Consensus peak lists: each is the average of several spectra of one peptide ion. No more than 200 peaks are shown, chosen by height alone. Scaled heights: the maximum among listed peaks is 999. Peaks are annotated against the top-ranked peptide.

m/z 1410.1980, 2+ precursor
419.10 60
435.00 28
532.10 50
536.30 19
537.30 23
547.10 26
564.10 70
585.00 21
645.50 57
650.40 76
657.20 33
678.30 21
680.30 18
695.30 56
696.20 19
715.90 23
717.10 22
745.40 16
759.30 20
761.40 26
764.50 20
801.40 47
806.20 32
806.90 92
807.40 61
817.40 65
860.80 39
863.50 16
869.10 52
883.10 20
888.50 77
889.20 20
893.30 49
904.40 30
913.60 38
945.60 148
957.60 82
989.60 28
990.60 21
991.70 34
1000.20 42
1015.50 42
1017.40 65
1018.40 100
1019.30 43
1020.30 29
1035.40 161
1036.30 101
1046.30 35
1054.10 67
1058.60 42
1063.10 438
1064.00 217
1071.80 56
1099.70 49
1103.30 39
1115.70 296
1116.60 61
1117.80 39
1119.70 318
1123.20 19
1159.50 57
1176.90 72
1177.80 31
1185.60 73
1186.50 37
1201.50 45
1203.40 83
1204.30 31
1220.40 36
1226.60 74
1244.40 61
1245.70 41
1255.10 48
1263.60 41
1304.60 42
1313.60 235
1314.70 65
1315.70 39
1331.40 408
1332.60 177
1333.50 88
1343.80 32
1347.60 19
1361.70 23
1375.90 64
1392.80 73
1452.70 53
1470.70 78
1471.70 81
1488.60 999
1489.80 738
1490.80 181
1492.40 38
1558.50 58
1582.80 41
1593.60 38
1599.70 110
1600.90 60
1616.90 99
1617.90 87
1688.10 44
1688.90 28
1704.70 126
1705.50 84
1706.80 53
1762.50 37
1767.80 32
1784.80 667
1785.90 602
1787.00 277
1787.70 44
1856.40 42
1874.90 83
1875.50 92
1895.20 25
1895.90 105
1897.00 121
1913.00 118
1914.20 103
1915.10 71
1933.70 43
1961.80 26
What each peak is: y4+ (419.10); y6+ (645.50); y8+ (801.40); y9+ (888.50); y10+ (945.60); y11+ (1058.60); y12+ (1115.70); y15+ (1488.60); y16+ (1616.90); y18+ (1784.80); y19+ (1913.00); y21++ (1063.10); y22++ (1119.70); b6+ (695.30); b9+ (1035.40); b11+ (1203.40); b12+ (1331.40); b15+ (1704.70); b17+ (1874.90); y13-H2O+ (1226.60); y15-H2O+ (1470.70); y15-NH3+ (1471.70); y16-NH3+ (1599.70); y18-NH3+ (1767.80); y19-NH3+ (1895.90); b5-H2O+ (564.10); b8-H2O+ (889.20); b9-H2O+ (1017.40); b9-NH3+ (1018.40); b11-H2O+ (1185.60); b12-H2O+ (1313.60); b6+ 13C (696.20); b9-NH3+ 13C (1019.30); b9+ 13C (1036.30); y12+ 13C (1116.60); b11+ 13C (1204.30); b12+ 13C (1332.60); y16+ 13C (1617.90); b15+ 13C (1705.50); y18+ 13C (1785.90); y19-NH3+ 13C (1897.00); y19+ 13C (1914.20)
ID: FFGDDLPDQPAQPFEGLGSGVIINASK (near certain)
Formula: C128H191N31O41
Theoretical neutral mass: 2818.3814 Da
Source protein: Periplasmic pH-dependent serine endoprotease DegQ (degQ, P39099)
Position in protein: 75-101
Protein's organism: Escherichia coli
Order taken from the database: F1-D5, P7-D8, P10-A11, P13-E15, G20-V21, N24-K27

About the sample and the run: The sample material stems from Escherichia coli. Fragmentation was done with CID. The fragment scans are low resolution (about ±0.5 m/z).